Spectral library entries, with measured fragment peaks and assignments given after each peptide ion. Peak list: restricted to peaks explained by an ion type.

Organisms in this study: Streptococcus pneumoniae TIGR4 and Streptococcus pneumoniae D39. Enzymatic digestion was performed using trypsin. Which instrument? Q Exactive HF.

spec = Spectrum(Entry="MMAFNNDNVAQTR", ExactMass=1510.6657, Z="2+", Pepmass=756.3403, mass=np.array([120.08, 235.10, 263.09, 334.13, 404.22, 475.26, 688.37, 917.45, 1014.45, 1031.48, 1178.58]), I=np.array([325, 999, 669, 473, 288, 593, 610, 323, 294, 594, 314]), label=["immonium F", "a(2)", "b(2)", "b(3)", "y(3)", "y(4)", "y(6)", "y(8)", "y(9)-NH3", "y(9)", "y(10)"])
Match confidence: 99%

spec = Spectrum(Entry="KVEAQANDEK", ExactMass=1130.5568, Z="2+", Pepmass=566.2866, mass=np.array([84.08, 101.07, 129.10, 130.09, 147.11, 258.15, 276.15, 904.40]), I=np.array([829, 67, 999, 112, 180, 259, 182, 82]), label=["immonium K-NH3", "immonium Q", "y(1)-H2O", "y(1)-NH3", "y(1)", "y(2)-H2O", "y(2)", "y(8)"])
Match confidence: 99%

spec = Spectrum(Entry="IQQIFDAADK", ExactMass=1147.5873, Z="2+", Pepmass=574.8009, mass=np.array([86.10, 101.07, 130.09, 147.11, 187.07, 225.13, 242.15, 262.14, 333.18, 404.22, 519.24, 666.31]), I=np.array([999, 92, 111, 102, 124, 108, 386, 173, 118, 295, 206, 252]), label=["immonium L/I", "immonium Q", "y(1)-NH3", "y(1)", "int(DA)", "b(2)-NH3", "b(2)", "y(2)", "y(3)", "y(4)", "y(5)", "y(6)"])
Match confidence: 99%

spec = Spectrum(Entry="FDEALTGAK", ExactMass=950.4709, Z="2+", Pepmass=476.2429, mass=np.array([84.08, 86.10, 102.06, 120.08, 129.10, 130.09, 147.11, 215.14, 230.11, 235.11, 245.08, 263.10, 275.17, 316.11, 343.20, 376.22, 392.15, 489.30, 560.34, 671.37, 689.38, 804.41]), I=np.array([23, 27, 18, 999, 63, 27, 63, 12, 14, 195, 56, 127, 140, 69, 13, 194, 16, 63, 66, 19, 58, 44]), label=["immonium K-NH3", "immonium L/I", "immonium E", "immonium F", "y(1)-H2O", "y(1)-NH3", "y(1)", "int(LT)", "int(TGA)", "a(2)", "int(DE)", "b(2)", "y(3)", "int(DEA)", "int(ALTG)", "y(4)", "b(3)", "y(5)", "y(6)", "y(7)-H2O", "y(7)", "y(8)"])
Match confidence: 99%

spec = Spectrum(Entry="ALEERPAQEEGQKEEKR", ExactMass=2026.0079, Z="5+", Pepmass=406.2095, mass=np.array([157.13, 158.09, 169.10, 175.12, 185.13, 303.22, 432.26, 437.74, 493.26, 502.25, 543.30, 561.30, 582.30, 622.29, 689.39, 874.47]), I=np.array([999, 199, 169, 667, 256, 462, 380, 427, 324, 185, 194, 610, 424, 296, 538, 164]), label=["a(2)", "y(1)-NH3", "int(PA)", "y(1)", "b(2)", "y(2)", "y(3)", "y(7)++", "y(8)-H2O++", "y(8)++", "y(4)-H2O", "y(4)", "b(5)-NH3", "y(10)-NH3++", "y(5)", "y(7)"])
Match confidence: 99%

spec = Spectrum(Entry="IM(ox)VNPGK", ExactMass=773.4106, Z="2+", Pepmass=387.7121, mass=np.array([70.07, 72.08, 86.10, 130.09, 147.11, 186.13, 204.13, 261.13, 301.19, 355.72, 415.23]), I=np.array([168, 269, 999, 242, 270, 70, 67, 64, 383, 59, 65]), label=["immonium P", "immonium V", "immonium L/I", "y(1)-NH3", "y(1)", "y(2)-H2O", "y(2)", "b(2)", "y(3)", "parent-CH4SO++", "y(4)"])
Match confidence: 98%